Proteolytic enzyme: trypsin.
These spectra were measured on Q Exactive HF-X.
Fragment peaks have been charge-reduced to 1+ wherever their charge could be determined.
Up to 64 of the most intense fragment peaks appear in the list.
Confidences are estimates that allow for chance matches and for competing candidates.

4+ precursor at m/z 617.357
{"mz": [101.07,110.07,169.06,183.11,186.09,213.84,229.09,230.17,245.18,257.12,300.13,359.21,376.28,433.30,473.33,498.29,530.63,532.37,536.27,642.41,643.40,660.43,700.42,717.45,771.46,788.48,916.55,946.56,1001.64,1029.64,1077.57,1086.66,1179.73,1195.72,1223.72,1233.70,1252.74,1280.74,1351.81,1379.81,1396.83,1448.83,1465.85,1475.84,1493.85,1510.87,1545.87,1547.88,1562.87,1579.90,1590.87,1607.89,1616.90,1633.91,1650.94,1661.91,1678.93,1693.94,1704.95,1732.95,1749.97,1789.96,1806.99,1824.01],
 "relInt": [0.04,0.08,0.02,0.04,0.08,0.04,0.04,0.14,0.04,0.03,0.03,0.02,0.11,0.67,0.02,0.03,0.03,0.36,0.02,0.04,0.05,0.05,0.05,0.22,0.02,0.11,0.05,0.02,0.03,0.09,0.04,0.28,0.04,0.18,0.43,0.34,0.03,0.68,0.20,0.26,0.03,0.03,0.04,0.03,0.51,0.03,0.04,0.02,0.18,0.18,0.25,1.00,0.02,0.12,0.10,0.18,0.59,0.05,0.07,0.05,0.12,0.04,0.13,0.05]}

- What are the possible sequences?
  [TMT6plex]-EAEK[TMT6plex]LGHGVNNAAGQVGK[TMT6plex]
Match confidence: 99%

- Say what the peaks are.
  376.28 y_1; 433.30 y_2; 532.37 y_3; 660.43 y_4; 717.45 y_5; 788.48 y_6; 359.21 b_1; 916.55 b_4; 1029.64 b_5; 1086.66 b_6; 1223.72 b_7; 1280.74 b_8; 1379.81 b_9; 1493.85 b_10; 1607.89 b_11; 1678.93 b_12; 1749.97 b_13; 1806.99 b_14; 642.41 y_4-H2O; 643.40 y_4-NH3; 700.42 y_5-NH3; 771.46 y_6-NH3; 1475.84 b_10-H2O; 1590.87 b_11-NH3; 1661.91 b_12-NH3; 1732.95 b_13-NH3; 1789.96 b_14-NH3; 1001.64 a_5; 1195.72 a_7; 1252.74 a_8; 1351.81 a_9; 1465.85 a_10; 1579.90 a_11; 1650.94 a_12; 186.09 internal NA; 229.09 internal NN; 257.12 internal NAA; 300.13 internal NNA; 101.07 immonium Q; 110.07 immonium H; 230.17 tag ion

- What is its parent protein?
  Suprabasin (SBSN, Q6UWP8), residues 111 to 128.